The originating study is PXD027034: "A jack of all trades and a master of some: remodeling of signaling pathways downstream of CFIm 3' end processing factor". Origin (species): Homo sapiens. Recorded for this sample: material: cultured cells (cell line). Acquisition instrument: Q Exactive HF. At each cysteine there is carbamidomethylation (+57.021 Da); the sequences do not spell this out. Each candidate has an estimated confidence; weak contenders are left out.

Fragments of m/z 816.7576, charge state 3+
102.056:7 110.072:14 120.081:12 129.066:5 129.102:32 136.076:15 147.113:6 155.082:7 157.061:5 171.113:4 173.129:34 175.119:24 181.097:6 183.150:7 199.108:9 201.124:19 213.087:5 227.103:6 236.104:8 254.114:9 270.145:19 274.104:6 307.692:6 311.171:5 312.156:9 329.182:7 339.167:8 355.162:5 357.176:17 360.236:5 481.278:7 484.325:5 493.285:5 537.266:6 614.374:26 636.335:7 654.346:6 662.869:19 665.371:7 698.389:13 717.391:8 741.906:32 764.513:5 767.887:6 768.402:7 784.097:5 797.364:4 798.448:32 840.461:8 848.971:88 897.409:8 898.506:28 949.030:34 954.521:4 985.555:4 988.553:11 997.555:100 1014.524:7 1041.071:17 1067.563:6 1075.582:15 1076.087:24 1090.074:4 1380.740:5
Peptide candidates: {"SLS[+79.9663]SPTVTLSAPLEGAKDSPVRR": "medium, 80%", "SLSS[+79.9663]PTVTLSAPLEGAKDSPVRR": "very low, 15%"}
Taxon: Homo sapiens
Peak labels for the leading candidate:
- imm(E), 102.056
- internal GA, 129.066
- internal PT-CO, 171.113
- a(2), 173.129
- y(1), 175.119
- internal PT-H2O, 181.097
- internal PT, 199.108
- b(2), 201.124
- b(3)-H3PO4, 270.145
- y(5)^2, 307.692
- b(4)-H3PO4, 357.176
- y(9)^2, 493.285
- y(5), 614.374
- b(7)-H3PO4, 654.346
- y(12)^2, 662.869
- y(13)^2, 698.389
- y(14)^2, 741.906
- precursor-H3PO4^3, 784.097
- y(15)^2, 798.448
- y(16)^2, 848.971
- y(17)^2, 898.506
- y(18)^2, 949.030
- y(9), 985.555
- y(19)-H2O^2, 988.553
- y(19)^2, 997.555
- y(20)^2, 1041.071
- y(21)-H3PO4^2, 1075.582
- y(21)-H3PO4^2+i, 1076.087